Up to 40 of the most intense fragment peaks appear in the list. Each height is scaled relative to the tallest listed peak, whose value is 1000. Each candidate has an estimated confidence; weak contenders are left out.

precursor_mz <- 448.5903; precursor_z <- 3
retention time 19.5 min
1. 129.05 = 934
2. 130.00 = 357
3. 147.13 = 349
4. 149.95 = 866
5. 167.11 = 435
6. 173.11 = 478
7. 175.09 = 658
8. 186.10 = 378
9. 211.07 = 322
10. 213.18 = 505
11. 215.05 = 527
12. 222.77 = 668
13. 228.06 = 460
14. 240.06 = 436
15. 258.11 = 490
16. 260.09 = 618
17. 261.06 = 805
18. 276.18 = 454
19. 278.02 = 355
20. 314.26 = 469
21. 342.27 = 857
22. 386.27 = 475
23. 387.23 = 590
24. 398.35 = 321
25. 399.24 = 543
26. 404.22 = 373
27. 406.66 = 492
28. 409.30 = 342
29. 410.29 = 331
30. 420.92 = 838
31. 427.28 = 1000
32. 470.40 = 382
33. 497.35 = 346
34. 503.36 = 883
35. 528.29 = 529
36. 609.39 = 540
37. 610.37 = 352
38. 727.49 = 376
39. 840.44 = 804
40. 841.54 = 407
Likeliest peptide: KGQIVDTVVQEK
Posterior probability: 99%
Elemental formula: C58H102N16O20 | Precursor mass error: +2.6 ppm | Matched intensity: 18% | Bond coverage: 7 of 11 | Stretches of unproven order: K1-G2, V5-V8
Ions assigned: 147.13 [y1] | 276.18 [y2] | 404.22 [y3] | 503.36 [y4] | 186.10 [b2] | 314.26 [b3] | 427.28 [b4]

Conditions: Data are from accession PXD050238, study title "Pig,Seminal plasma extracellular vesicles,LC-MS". Sample: Sus scrofa domesticus. Conditions of this sample: strain: Yorkshire; material: seminal plasma extracellular vesicles; extract: ultracentrifugation-isolated vesicles, urea lysis, FASP trypsin digest. Protease: trypsin. The mass spectrometer used was Orbitrap Fusion, with HCD as the fragmentation method. Expect fragment mass errors of up to 0.5 m/z.